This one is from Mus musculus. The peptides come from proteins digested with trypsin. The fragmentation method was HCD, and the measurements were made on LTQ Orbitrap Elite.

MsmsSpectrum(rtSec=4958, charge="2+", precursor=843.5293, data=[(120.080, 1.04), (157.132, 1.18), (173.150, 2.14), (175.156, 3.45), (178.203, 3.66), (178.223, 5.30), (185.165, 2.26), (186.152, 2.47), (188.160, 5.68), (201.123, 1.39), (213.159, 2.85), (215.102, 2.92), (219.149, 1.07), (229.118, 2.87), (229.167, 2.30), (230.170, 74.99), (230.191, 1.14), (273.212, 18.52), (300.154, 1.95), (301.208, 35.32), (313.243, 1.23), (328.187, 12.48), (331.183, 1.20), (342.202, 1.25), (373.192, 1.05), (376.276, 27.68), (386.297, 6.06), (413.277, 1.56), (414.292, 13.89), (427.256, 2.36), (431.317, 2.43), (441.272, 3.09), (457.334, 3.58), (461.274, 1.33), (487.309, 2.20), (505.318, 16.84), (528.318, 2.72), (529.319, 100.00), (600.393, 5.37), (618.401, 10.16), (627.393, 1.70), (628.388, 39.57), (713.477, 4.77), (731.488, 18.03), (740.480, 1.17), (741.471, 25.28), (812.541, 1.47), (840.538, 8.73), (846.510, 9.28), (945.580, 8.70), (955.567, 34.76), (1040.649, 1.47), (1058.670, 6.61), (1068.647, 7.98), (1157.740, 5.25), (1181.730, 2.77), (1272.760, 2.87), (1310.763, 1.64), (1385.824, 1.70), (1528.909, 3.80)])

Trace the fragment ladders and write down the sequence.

The precursor ion at m/z 843.5293 carries charge 2+, so its neutral mass is 1685.044 Da.

y series, C-terminal end first, starting from the mass of water plus a proton (19.018):
y1 376.276: +357.258 = K(+229.16)
y2 505.318: +129.042 = E
y3 618.401: +113.083 = L/I
y4 731.488: +113.087 = L/I
y5 846.510: +115.022 = D
y6 945.580: +99.070 = V
y7 1058.670: +113.090 = L/I
y8 1157.740: +99.070 = V
y9 1272.760: +115.020 = D
From the final y ion to the full peptide (MH+): 413.29 = a gap consistent with A + L/I, after taking off the terminal +229.16

b ladder from the N-terminus, baseline proton = 1.007:
b1 301.208: +300.201 = A with the terminal +229.16
b2 414.292: +113.084 = L/I
b3 529.319: +115.027 = D
b4 628.388: +99.069 = V
b5 741.471: +113.083 = L/I
b6 840.538: +99.067 = V
b7 955.567: +115.029 = D
b8 1068.647: +113.080 = L/I
b9 1181.730: +113.083 = L/I
b10 1310.763: +129.033 = E
Last b ion to MH+ minus water: 357.28 = K(+229.16)

So the match is [TMT6plex]-ALDVIVDLLEK[TMT6plex], and its mass works out to 1685.038 Da. Caveat: nothing in these steps tells L from I.

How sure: secure
Fragment matches: 185.165 [VI-CO internal]; 201.123 [LD-CO internal]; 213.159 [VI internal]; 215.102 [DV internal]; 229.118 [LD internal]; 230.170 [whole tag]; 273.212 [a1]; 301.208 [b1]; 328.187 [LDV internal]; 342.202 [DLL internal]; 376.276 [y1]; 386.297 [a2]; 414.292 [b2]; 427.256 [DVIV internal]; 441.272 [LDVI internal]; 487.309 [y2-H2O]; 505.318 [y2]; 529.319 [b3]; 600.393 [y3-H2O]; 618.401 [y3]; 628.388 [b4]; 713.477 [y4-H2O]; 731.488 [y4]; 741.471 [b5]; 812.541 [a6]; 840.538 [b6]; 846.510 [y5]; 945.580 [y6]; 955.567 [b7]; 1040.649 [y7-H2O]; 1058.670 [y7]; 1068.647 [b8]; 1157.740 [y8]; 1181.730 [b9]; 1272.760 [y9]; 1310.763 [b10]